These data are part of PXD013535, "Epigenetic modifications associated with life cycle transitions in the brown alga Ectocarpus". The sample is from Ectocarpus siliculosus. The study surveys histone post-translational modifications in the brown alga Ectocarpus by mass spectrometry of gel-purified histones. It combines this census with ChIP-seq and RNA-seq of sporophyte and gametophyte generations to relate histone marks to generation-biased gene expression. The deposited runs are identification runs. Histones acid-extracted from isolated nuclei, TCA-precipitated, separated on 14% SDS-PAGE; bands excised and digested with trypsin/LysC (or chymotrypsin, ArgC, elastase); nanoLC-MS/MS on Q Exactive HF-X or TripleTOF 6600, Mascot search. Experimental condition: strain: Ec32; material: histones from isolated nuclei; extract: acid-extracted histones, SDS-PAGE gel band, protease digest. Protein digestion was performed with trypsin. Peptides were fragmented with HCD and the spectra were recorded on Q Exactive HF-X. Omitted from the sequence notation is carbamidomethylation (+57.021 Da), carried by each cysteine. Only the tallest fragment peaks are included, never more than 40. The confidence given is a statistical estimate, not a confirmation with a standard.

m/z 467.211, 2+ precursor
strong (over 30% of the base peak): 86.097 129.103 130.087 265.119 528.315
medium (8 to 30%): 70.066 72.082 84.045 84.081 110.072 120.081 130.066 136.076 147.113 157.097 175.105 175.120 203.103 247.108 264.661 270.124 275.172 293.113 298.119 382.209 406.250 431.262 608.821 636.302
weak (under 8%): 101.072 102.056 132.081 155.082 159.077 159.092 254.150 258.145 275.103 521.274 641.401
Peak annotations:
147.113  y1
406.250  y3
521.274  y4
636.302  y5
298.119  b2
129.103  y1-18
130.087  y1-17
84.045  a1
270.124  a2
84.081  imm. K-17
101.072  imm. Q
159.092  imm. W
Potential peptides:
* (pyro)-QWDDMKK (99%)
Mods: cyclisation to pyroglutamate on the N-terminus | Monoisotopic mass: 932.4062 Da | Bond coverage: 4 of 6 | Protein's organism: Ectocarpus siliculosus